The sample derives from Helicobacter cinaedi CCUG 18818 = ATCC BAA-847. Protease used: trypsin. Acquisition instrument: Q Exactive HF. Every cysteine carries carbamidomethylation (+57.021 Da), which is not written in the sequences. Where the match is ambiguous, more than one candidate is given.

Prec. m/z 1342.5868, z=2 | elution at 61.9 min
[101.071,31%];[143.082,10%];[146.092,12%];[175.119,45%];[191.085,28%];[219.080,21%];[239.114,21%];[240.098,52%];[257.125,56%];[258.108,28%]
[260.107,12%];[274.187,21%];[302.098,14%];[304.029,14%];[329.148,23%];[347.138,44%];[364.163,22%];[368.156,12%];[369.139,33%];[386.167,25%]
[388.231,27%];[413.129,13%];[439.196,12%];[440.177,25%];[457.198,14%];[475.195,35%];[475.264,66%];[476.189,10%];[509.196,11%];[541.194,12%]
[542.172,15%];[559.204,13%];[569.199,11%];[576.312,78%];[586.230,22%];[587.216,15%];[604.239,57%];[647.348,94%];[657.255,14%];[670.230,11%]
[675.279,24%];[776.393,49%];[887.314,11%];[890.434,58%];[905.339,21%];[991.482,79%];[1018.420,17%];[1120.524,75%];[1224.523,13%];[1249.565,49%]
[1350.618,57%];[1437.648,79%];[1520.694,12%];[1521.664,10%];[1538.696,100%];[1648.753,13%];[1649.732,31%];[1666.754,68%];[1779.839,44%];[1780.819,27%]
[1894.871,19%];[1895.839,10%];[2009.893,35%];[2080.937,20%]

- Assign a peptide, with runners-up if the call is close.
  1. SMQQEAN(deam)DIQTSTEETNEATSNVR (98%)

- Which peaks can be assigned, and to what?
  y14 = 1538.696; y6 = 647.348; y9 = 991.482; y13 = 1437.648; y5 = 576.312; y10 = 1120.524; y15 = 1666.754; y4 = 475.264; y8 = 890.434; b5 = 604.239; y12 = 1350.618; int. QQ = 257.125; int. QE-18 = 240.098; y11 = 1249.565; y7 = 776.393; y1 = 175.119; y16 = 1779.839; b3 = 347.138; b4 = 475.195; y18 = 2009.893; y15-17 = 1649.732; Q immonium = 101.071; a2 = 191.085; int. QE = 258.108; y3 = 388.231; int. QQE = 386.167; b6 = 675.279; int. QEA = 329.148; b5-18 = 586.230; y2 = 274.187; b8 = 905.339; b2 = 219.080; y19 = 2080.937; y17 = 1894.871; b9 = 1018.420; b5-17 = 587.216; int. AN(deam)D = 302.098; y15-18 = 1648.753; int. MQ = 260.107; y14-18 = 1520.694; int. QQE-18 = 368.156; b8-18 = 887.314; y14-17 = 1521.664

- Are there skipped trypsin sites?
  No missed sites.

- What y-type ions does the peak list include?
  y1, y2, y3, y4, y5, y6, y7, y8, y9, y10, y11, y12, y13, y14, y15, y16, y17, y18 and y19.

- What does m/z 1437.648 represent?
  At m/z 1437.648 the ion is y13, which denotes the last 13 residues (STEETNEATSNVR), charge 1+.